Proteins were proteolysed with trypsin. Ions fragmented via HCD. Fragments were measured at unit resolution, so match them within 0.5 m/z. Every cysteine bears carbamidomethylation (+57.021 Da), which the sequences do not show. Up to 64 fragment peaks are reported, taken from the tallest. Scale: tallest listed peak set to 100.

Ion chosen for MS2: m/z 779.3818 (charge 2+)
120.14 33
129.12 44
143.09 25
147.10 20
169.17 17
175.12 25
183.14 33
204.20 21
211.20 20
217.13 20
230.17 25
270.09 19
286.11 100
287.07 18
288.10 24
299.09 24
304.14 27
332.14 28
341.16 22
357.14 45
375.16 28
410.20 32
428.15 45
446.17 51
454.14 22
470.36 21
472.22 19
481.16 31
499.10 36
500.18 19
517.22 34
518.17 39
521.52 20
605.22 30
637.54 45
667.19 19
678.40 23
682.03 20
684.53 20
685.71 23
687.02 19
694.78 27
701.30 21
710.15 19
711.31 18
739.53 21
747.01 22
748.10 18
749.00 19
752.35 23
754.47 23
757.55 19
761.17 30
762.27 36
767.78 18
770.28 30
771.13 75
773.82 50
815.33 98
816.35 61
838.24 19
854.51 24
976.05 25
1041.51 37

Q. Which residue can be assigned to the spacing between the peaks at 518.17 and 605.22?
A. A gap of 87.05 fits serine (S), residue mass 87.03.

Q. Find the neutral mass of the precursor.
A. 1556.749 Da, the result of (m/z minus 1.00728) times 2.

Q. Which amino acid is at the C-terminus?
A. Lysine, i.e. K.

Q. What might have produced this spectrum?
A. AASSEAPEPLSWGAGK, 0.99

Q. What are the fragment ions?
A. 815.33 = y8 | 771.13 = p-NH3++ | 816.35 = y8 isotope | 446.17 = b5 | 428.15 = b5-H2O | 129.12 = y1-H2O | 518.17 = y5 | 1041.51 = y10 | 499.10 = b6-H2O | 517.22 = b6 | 605.22 = y6 | 770.28 = p-H2O++ | 332.14 = y4 | 143.09 = b2 | 230.17 = b3 | 299.09 = b4-H2O | 701.30 = y7-NH3 | 204.20 = y2 | 521.52 = y10++ | 147.10 = y1